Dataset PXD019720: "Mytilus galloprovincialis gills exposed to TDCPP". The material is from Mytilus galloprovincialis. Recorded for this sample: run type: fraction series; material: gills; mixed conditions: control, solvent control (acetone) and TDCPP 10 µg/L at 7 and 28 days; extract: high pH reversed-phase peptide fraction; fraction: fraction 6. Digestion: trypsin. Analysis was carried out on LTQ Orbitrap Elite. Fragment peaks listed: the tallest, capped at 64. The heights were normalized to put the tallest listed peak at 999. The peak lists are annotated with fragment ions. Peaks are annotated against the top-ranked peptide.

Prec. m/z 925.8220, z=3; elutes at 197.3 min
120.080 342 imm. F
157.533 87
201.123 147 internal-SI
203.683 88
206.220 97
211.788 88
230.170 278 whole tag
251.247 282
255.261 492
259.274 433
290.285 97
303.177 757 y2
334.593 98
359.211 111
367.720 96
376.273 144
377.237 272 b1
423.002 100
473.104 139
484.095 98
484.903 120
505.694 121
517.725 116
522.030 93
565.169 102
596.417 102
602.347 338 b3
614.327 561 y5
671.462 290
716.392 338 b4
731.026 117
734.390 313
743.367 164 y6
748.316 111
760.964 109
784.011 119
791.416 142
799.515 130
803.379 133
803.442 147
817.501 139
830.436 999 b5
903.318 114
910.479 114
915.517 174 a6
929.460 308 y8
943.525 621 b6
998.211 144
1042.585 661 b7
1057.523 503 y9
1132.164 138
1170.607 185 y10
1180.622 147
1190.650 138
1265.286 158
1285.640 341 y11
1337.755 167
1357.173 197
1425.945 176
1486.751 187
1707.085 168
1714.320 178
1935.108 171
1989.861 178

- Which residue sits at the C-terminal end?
  Arginine, symbol R.

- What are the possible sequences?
  #1 (+229.16)-FPQNNLVFTSIDIQSVEPVDQR (secure)